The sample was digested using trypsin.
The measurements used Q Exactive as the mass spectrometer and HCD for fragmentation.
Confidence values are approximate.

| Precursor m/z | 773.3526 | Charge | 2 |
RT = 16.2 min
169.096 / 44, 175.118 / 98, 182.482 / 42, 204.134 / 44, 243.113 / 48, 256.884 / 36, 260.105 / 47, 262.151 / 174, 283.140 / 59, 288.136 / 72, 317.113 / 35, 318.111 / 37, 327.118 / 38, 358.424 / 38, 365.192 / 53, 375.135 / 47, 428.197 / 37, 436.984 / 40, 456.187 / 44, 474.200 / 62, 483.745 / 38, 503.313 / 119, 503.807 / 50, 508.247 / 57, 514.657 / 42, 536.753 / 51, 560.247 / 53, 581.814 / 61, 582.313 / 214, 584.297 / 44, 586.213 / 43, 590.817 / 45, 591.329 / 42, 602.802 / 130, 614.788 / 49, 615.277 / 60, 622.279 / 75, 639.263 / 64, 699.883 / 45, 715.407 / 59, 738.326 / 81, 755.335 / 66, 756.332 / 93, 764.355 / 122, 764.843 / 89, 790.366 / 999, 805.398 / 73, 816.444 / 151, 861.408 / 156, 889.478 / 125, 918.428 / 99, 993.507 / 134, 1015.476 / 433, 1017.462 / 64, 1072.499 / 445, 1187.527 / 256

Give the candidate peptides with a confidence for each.
1) VGMADGPGAPASGTDSR (firm, 99%)

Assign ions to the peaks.
790.366 = y8; 1072.499 = y12; 1015.476 = y11; 1187.527 = y13; 262.151 = y2; 861.408 = y9; 918.428 = y10; 175.118 = y1; 756.332 = b9; 764.843 = p-NH3^2+; 738.326 = b9-H2O; 622.279 = y6; 288.136 = b3; 474.200 = b5; 283.140 = int(GPGA); 508.247 = y11^2+; 536.753 = y12^2+; 260.105 = int(GMA); 375.135 = int(GMAD); 169.096 = int(AP); 456.187 = b5-H2O; 318.111 = int(MAD)

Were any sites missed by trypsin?
There are none.

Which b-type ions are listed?
b3, b5 and b9.